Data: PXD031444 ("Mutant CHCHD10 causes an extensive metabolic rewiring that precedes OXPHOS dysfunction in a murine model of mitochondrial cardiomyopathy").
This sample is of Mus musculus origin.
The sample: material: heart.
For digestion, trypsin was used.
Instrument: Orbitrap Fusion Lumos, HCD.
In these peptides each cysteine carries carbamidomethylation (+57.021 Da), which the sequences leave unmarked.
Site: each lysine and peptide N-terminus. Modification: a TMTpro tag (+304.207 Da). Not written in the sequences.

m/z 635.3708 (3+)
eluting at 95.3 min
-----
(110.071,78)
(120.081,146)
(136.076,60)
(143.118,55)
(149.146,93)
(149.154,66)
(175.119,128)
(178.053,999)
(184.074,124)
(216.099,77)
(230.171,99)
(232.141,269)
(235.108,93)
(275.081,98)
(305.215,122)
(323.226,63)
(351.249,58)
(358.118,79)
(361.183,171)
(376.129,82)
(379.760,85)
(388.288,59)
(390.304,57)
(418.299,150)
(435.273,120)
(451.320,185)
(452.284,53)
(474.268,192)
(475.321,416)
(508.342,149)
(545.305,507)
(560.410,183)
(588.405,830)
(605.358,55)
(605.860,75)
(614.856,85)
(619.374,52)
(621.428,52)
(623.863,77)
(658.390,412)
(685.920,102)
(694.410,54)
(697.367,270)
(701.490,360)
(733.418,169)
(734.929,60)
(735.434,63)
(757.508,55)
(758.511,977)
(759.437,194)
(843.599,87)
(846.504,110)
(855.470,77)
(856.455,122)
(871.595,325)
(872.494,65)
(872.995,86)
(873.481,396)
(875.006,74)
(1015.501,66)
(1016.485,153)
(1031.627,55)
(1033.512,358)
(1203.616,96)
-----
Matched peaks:
175.119 y1
216.099 int. NT
232.141 y2
275.081 int. CN
305.215 tag ion
358.118 int. CNT-H2O
361.183 y3
376.129 int. CNT
390.304 a1
418.299 b1
474.268 y4
475.321 b2
545.305 y5
560.410 a3
588.405 b3
658.390 y6
701.490 b4
758.511 b5
759.437 y7
843.599 a6
855.470 y8-H2O
856.455 y8-NH3
871.595 b6
873.481 y8
1015.501 y9-H2O
1016.485 y9-NH3
1031.627 b7
1033.512 y9
1203.616 y11
Top hit: LGILGLCNTLAIEGR, probability 0.99
Molecular formula: C77[13C]7H147N21[15N]2O24S
Error: +1.1 ppm
Bonds covered: 14 of 14
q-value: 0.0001
From protein: Peroxisomal multifunctional enzyme type 2 (Hsd17b4, P51660)
Organism: Mus musculus
Measured neutral mass: 1903.091 Da